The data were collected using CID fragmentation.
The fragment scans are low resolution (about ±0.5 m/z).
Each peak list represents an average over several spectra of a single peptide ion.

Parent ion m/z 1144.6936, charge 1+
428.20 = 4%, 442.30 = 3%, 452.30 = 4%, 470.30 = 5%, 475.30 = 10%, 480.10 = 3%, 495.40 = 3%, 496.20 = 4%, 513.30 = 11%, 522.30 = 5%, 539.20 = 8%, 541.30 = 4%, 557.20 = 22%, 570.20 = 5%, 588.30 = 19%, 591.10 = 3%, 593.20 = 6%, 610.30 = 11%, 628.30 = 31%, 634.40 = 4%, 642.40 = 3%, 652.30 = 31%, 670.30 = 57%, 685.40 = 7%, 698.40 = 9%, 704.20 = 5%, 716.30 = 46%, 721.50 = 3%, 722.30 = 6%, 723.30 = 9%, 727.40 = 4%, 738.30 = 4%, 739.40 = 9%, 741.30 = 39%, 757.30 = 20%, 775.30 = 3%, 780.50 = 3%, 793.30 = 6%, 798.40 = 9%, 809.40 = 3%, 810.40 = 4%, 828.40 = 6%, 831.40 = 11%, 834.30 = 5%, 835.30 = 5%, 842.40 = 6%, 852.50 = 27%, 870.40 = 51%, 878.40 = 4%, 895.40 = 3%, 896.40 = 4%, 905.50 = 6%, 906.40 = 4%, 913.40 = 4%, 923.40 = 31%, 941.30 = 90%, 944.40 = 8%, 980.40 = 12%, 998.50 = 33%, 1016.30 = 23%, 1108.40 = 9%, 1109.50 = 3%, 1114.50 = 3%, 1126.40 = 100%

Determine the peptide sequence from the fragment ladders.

The neutral mass calculated from the precursor m/z 1144.6936 and charge 1+ is 1143.686 Da.

y ladder (C-terminus first), start = water + proton (19.018):
y? 475.30: +456.28 = an unresolved gap
y? 588.30: +113.00 = L/I
y? 716.30: +128.00 = K/Q
y? 831.40: +115.10 = D
y? 944.40: +113.00 = L/I
Spacing between the final y ion and MH+: 200.29 = a gap, perhaps A + E, or C + P, or L/I + S, or T + V

b ladder from the N-terminus, baseline proton = 1.007:
b? 557.20: +556.19 = an unresolved gap
b? 670.30: +113.10 = L/I
b? 757.30: +87.00 = S
b? 870.40: +113.10 = L/I
b? 998.50: +128.10 = a gap, perhaps K/Q, or A + G
Spacing between the final b ion and MH+ minus water: 128.18 = K/Q

These steps get as far as {200.29}LD(K/Q)LSL{128.10}(K/Q), leaving the gaps open. Any L could be I.

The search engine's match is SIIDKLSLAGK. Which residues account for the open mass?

SI accounts for the 200.29 gap (calc. 200.116).
AG accounts for the 128.10 gap (calc. 128.059).
The peptide's calculated mass is 1143.686 Da.

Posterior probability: 99%
Labelled peaks:
| m/z | ion |
|---|---|
| 670.30 | b6+ |
| 870.40 | b8+ |
| 716.30 | y7+ |
| 998.50 | b10+ |
| 923.40 | b9-H2O+ |
| 652.30 | b6-H2O+ |
| 852.50 | b8-H2O+ |
| 557.20 | b5+ |
| 757.30 | b7+ |
| 588.30 | y6+ |
| 980.40 | b10-H2O+ |
| 831.40 | y8+ |
| 475.30 | y5+ |
| 698.40 | y7-H2O+ |
| 739.40 | b7-H2O+ |
| 539.20 | b5-H2O+ |
| 944.40 | y9+ |